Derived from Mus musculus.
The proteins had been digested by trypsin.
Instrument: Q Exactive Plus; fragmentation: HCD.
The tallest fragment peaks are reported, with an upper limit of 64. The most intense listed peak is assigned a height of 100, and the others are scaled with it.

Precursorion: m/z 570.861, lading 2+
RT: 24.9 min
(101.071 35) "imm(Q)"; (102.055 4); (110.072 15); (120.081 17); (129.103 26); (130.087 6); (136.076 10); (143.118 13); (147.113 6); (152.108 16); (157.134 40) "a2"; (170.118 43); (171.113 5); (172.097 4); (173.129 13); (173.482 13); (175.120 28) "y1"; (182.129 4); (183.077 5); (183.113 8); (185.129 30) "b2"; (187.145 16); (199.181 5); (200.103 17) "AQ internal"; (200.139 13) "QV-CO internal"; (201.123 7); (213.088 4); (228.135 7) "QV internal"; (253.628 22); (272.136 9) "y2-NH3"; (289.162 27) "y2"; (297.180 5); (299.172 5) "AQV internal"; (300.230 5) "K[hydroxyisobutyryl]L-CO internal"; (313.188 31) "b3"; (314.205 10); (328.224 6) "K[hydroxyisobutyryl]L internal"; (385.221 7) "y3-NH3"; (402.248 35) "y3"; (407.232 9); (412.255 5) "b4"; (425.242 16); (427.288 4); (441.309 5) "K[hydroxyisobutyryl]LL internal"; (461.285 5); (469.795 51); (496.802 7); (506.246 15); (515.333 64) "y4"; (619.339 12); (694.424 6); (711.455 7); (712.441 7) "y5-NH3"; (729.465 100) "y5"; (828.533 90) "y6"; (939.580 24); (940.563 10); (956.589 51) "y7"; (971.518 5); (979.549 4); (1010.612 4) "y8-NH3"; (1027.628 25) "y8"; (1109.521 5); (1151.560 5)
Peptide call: LAQVK[hydroxyisobutyryl]LLNR
Probability: 0.90
Runners-up: none close
Modified residues: hydroxyisobutyrylation on K5
Formula: C51H93N15O14
Share of listed intensity explained: 58%
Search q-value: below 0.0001
Species: Mus musculus
Precursor neutral mass: 1139.707 Da
Residues the ladder does not order: none